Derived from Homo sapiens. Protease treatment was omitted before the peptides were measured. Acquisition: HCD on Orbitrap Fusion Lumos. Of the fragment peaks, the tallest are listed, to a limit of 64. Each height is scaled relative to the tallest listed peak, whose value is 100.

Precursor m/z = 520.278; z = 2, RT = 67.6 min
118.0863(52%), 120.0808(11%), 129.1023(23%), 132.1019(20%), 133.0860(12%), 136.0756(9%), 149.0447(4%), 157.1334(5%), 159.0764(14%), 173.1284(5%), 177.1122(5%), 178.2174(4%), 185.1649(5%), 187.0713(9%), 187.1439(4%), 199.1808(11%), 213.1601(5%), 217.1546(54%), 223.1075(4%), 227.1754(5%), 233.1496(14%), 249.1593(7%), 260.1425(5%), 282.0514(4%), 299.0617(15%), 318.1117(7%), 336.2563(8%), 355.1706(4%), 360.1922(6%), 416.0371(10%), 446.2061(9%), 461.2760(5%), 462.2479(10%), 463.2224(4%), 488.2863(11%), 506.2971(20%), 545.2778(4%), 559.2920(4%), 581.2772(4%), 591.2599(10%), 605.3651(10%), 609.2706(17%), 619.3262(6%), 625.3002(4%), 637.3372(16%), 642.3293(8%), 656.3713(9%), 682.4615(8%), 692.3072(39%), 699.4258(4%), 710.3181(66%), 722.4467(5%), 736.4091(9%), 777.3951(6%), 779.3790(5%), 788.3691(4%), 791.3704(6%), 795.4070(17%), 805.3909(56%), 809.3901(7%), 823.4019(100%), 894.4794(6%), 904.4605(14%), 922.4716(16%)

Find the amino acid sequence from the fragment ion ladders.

Charge 2+ and m/z 520.278 put the neutral mass of the precursor at 1038.541 Da.

From the C-terminus, the y series, with water plus one proton (19.018) as its origin:
y1 118.0863: +99.0685 = V
y2 217.1546: +99.0683 = V
y? 722.4467: +505.2921 = a stretch that the mass alone does not identify
Interval from the last y ion to the full peptide (MH+): 317.10 = a mass that would fit M + W

b ions: N-terminus first, starting mass one proton (1.007):
b? 187.0713: +186.0640 = a mass that would fit W, or A + D, or E + G
b? 318.1117: +131.0404 = M
b? 446.2061: +128.0944 = K
b? 609.2706: +163.0645 = Y
b? 710.3181: +101.0475 = T
b? 823.4019: +113.0838 = L/I
b? 922.4716: +99.0697 = V
Subtracting water and the last b ion from MH+: 99.07 = V

That gives [gap 186.0640]MKYTLVV; these steps do not settle the rest. L is written for L/I.

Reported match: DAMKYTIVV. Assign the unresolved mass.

- DA: calculated 186.064, observed 186.0640
The peptide's calculated mass is 1038.542 Da.

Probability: 0.99
Fragment assignments:
118.09,y1
217.15,y2
722.45,y6
187.07,b2
318.11,b3
446.21,b4
609.27,b5
710.32,b6
823.40,b7
922.47,b8
591.26,b5-H2O
692.31,b6-H2O
805.39,b7-H2O
904.46,b8-H2O
159.08,a2
581.28,a5
795.41,a7
894.48,a8
185.16,internal-IV-CO
213.16,internal-IV
260.14,internal-MK
506.30,internal-KYTI
136.08,imm Y